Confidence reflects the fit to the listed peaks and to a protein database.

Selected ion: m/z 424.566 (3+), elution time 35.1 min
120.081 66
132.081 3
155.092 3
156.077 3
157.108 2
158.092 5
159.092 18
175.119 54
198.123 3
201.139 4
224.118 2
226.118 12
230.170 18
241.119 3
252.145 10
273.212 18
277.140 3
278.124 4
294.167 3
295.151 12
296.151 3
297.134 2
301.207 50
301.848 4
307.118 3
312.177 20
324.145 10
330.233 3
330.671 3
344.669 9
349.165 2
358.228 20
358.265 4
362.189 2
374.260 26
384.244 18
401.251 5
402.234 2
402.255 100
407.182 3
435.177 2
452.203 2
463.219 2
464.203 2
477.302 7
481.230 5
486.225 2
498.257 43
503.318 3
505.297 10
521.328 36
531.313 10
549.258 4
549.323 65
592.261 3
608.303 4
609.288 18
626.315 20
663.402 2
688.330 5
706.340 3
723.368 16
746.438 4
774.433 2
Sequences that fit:
#1 [+229.1629]-ATFPQWHR 0.99
PTMs: a TMT 6/10/11-plex tag on the N-terminus
Chemical formula: C57[13C]4H87N16[15N]O13
Theoretical neutral mass: 1270.6774 Da
Intensity explained: 84%
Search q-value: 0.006
Observed mass: 1270.676 Da
Cleavage: one end was not made by the enzyme
Assigned peaks: 120.081 (F immonium), 157.108 (y1-H2O), 158.092 (y1-NH3), 159.092 (W immonium), 175.119 (y1), 198.123 (int. PQ-CO), 226.118 (int. PQ), 230.170 (tag ion), 241.119 (y3-NH3²⁺), 273.212 (a1), 294.167 (y2-H2O), 295.151 (y2-NH3), 296.151 (int. WH-CO), 301.207 (b1), 312.177 (y2), 324.145 (int. WH), 362.189 (y5²⁺), 374.260 (a2), 384.244 (b2-H2O), 402.255 (b2), 452.203 (int. QWH), 481.230 (y3-NH3), 498.257 (y3), 521.328 (a3), 531.313 (b3-H2O), 549.258 (int. PQWH), 549.323 (b3), 608.303 (y4-H2O), 609.288 (y4-NH3), 626.315 (y4), 706.340 (y5-NH3), 723.368 (y5), 746.438 (a5), 774.433 (b5)

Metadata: The biological material was derived from Haliotis discus hannai. The peptides come from proteins digested with trypsin. Mass spectrometer: LTQ FT. Fragmentation method: HCD.